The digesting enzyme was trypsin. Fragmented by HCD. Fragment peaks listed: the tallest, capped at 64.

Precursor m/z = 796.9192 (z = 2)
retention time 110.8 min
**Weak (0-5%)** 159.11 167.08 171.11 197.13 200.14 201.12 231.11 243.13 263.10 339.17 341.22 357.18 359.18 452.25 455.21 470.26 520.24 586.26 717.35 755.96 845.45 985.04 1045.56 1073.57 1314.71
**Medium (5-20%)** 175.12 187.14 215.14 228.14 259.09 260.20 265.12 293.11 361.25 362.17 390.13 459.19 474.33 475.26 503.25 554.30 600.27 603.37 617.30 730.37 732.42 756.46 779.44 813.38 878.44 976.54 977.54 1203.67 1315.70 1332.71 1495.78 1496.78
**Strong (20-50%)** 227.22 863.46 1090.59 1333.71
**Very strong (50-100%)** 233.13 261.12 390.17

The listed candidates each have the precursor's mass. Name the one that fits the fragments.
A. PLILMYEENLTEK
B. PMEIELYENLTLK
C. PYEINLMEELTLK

C - PYEINLMEELTLK.

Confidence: near certain, 99%
Matched peaks: 260.20 = y2, 361.25 = y3, 474.33 = y4, 603.37 = y5, 732.42 = y6, 863.46 = y7, 976.54 = y8, 1090.59 = y9, 1203.67 = y10, 1332.71 = y11, 1495.78 = y12, 261.12 = b2, 390.17 = b3, 503.25 = b4, 845.45 = y7-H2O, 1314.71 = y11-H2O, 600.27 = b5-NH3, 233.13 = a2, 362.17 = a3, 475.26 = a4, 187.14 = internal-LT-CO, 197.13 = internal-LT-H2O, 200.14 = internal-IN-CO, 215.14 = internal-LT, 228.14 = internal-IN, 243.13 = internal-EI, 259.09 = internal-EE, 265.12 = internal-YE-CO, 293.11 = internal-YE, 339.17 = internal-EIN-H2O, 341.22 = internal-INL, 357.18 = internal-EIN, 359.18 = internal-NLM, 390.13 = internal-MEE, 470.26 = internal-EINL, 520.24 = internal-YEIN, 1315.70 = y11-H2O 13C, 1333.71 = y11 13C, 1496.78 = y12 13C